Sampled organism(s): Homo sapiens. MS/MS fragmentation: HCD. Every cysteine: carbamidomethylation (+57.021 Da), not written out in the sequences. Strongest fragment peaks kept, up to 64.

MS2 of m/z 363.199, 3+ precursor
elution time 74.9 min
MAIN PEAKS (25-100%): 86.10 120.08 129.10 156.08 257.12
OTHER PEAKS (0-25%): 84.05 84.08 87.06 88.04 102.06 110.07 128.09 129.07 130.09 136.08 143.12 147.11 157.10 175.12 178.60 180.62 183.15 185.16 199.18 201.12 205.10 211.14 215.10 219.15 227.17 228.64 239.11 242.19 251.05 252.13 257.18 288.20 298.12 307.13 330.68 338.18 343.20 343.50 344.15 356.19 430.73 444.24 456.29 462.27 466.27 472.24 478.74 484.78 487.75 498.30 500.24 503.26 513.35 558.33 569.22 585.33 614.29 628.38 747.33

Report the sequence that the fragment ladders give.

The precursor is at m/z 363.199, its charge is 3+, and its neutral mass is 1086.575 Da.

y series from the C-terminal end, starting value H2O + H+ (19.018):
y1 156.08: +137.06 = H
y2 257.12: +101.04 = T
y3 356.19: +99.07 = V
y4 503.26: +147.07 = F
y6 747.33: +244.07 = a gap, perhaps D + E, or M(+15.99) + P
From the last y ion up to MH+: 340.25 = residues not identified by this step

With a proton (1.007) as the starting point, the b ladder from the N-terminus reads:
b2 242.19: +241.18 = a gap, perhaps K + L/I
b4 456.29: +214.10 = a gap, perhaps D + V
b5 585.33: +129.04 = E

The complement of y 747.33 lies 99.07 from b 242.19: V
The complement of y 747.33 lies 115.03 from b 456.29: D

These singly charged ions give only part of the sequence: {241.18}VDEFVTH.

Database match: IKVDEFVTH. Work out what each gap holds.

IK accounts for the 241.18 gap (calc. 241.179).
Whole peptide: calculated 1086.571 Da, measured 1086.575.

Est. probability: 99%
Annotation:
m/z 86.10: immonium L/I
m/z 120.08: immonium F
m/z 156.08: y1
m/z 257.12: y2
m/z 84.08: immonium K-NH3
m/z 356.19: y3
m/z 110.07: immonium H
m/z 487.75: y8 2+
m/z 102.06: immonium E
m/z 239.11: y2-H2O
m/z 503.26: y4
m/z 478.74: y8-H2O 2+
m/z 84.05: immonium E-H2O
m/z 585.33: b5
m/z 343.20: KVD internal
m/z 88.04: immonium D
m/z 472.24: KVDE internal
m/z 747.33: y6
m/z 456.29: b4
m/z 252.13: y4 2+
m/z 242.19: b2
m/z 614.29: y5-H2O
m/z 201.12: VT internal
m/z 215.10: VD internal
m/z 338.18: y3-H2O
m/z 228.64: b4 2+
m/z 344.15: VDE internal
m/z 178.60: y3 2+
m/z 129.07: y2 2+